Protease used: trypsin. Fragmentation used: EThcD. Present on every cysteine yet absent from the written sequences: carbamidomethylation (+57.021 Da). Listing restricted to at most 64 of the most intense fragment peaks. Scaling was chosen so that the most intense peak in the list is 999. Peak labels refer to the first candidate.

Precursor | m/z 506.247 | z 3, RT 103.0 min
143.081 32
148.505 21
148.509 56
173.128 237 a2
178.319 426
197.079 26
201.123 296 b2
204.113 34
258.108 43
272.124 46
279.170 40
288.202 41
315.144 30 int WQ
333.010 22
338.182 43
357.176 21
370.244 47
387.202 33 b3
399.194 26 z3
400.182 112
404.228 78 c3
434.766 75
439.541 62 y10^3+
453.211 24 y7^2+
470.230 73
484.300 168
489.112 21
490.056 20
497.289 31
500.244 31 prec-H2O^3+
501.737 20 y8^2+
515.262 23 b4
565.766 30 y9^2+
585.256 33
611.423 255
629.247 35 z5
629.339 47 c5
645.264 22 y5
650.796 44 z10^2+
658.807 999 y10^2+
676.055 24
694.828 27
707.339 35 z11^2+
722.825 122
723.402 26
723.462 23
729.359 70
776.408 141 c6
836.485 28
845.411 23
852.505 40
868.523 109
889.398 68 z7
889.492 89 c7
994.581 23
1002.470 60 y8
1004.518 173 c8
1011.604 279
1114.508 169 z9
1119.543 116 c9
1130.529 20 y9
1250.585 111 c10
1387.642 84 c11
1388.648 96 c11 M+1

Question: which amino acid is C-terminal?
It is lysine (K).

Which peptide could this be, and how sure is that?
{"SIWQPFLDDMHK": "very strong, 99%"}